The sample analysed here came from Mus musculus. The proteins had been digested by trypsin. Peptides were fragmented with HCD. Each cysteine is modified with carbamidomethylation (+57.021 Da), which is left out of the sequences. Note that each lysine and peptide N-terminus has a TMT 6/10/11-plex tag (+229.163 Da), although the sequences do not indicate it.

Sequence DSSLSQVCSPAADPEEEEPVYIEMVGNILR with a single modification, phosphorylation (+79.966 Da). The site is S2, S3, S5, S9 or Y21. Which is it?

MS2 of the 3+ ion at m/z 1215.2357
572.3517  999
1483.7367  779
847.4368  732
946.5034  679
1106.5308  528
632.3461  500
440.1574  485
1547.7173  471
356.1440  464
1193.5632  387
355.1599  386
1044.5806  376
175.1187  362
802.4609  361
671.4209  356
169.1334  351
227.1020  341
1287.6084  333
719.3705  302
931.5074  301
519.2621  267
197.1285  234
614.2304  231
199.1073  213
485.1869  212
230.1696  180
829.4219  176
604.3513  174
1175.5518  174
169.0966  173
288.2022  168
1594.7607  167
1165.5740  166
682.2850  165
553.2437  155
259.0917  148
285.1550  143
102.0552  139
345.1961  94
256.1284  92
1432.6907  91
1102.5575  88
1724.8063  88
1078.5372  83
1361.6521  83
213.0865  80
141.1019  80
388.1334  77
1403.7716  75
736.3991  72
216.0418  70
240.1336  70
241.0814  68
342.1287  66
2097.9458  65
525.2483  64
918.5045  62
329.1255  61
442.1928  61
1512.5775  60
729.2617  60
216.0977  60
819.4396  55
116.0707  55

The evidence from b9+ at 1193.5632, y12+ at 1483.7367 and b13+ at 1547.7173 fits Y21 and not S9. A fit to b6+ at 847.4368, b7+ at 946.5034 and y12+ at 1483.7367 is obtained with Y21 and not with S5. When tested against b6+ at 847.4368, b7+ at 946.5034 and y12+ at 1483.7367, the placement at Y21 holds and the placement at S3 does not. The residue carrying it is Y21: DSSLSQVCSPAADPEEEEPVY(+79.97)IEMVGNILR.

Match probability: 0.99
Fragment matches: imm(E) (102.0552), internal PA-CO (141.1019), internal PA (169.0966), internal PV-CO (169.1334), y1+ (175.1187), internal PV (197.1285), internal PE-CO (199.1073), internal DP (213.0865), imm(Y(ph)) (216.0418), internal SQ (216.0977), internal PE (227.1020), cleaved tag (230.1696), internal PAA (240.1336), internal EE-H2O (241.0814), internal SPA (256.1284), internal EE (259.0917), internal GNI (285.1550), y2+ (288.2022), internal DPE (342.1287), b1+ (345.1961), internal PAAD (355.1599), internal PEE (356.1440), internal EEE (388.1334), internal PVY(+79.97) (440.1574), internal PEEE (485.1869), b3+ (519.2621), internal PVY(+79.97)I (553.2437), y5+ (572.3517), a4+ (604.3513), internal PEEEE (614.2304), b4+ (632.3461), y6+ (671.4209), internal PVY(+79.97)IE (682.2850), b5+ (719.3705), y7+ (802.4609), a6+ (819.4396), b6-H2O+ (829.4219), b6+ (847.4368), a7+ (918.5045), y8+ (931.5074), b7+ (946.5034), y9+ (1044.5806), a8+ (1078.5372), b8+ (1106.5308), a9+ (1165.5740), b9-H2O+ (1175.5518), b9+ (1193.5632), y10+ (1287.6084), b11+ (1361.6521), b12+ (1432.6907), y12+ (1483.7367), b13+ (1547.7173), y13-H2O+ (1594.7607), y14-NH3+ (1724.8063)